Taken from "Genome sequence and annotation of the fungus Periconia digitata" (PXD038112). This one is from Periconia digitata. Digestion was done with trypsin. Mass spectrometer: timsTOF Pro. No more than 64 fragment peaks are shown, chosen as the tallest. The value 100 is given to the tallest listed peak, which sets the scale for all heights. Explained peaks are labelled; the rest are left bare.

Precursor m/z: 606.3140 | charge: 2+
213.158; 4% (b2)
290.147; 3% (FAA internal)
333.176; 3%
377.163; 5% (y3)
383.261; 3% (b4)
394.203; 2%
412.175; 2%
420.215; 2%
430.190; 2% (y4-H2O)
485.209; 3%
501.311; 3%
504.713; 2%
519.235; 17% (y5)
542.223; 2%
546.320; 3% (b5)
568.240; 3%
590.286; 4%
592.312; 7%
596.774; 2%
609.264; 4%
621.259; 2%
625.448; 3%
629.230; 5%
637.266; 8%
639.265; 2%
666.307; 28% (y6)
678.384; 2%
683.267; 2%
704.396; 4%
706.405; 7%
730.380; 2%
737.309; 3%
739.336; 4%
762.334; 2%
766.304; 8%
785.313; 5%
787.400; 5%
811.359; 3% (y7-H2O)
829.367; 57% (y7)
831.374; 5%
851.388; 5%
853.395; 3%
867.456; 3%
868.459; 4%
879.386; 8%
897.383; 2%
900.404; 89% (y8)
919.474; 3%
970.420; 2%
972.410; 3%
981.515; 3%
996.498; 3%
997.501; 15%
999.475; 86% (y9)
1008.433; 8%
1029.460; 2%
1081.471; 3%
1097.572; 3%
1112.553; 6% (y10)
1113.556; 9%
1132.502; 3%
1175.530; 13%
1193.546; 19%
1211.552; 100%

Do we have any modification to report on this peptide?
Nope.

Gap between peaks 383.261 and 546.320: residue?
With a residue mass of 163.063, tyrosine (Y) matches the gap of 163.059.

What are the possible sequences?
VLVAYFAADDK, secure, 99%

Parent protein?
Protein disulfide-isomerase (PDIGIT_LOCUS11602, A0A9W4UND8), residues 145 to 155.

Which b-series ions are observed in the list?
b2, b4 and b5.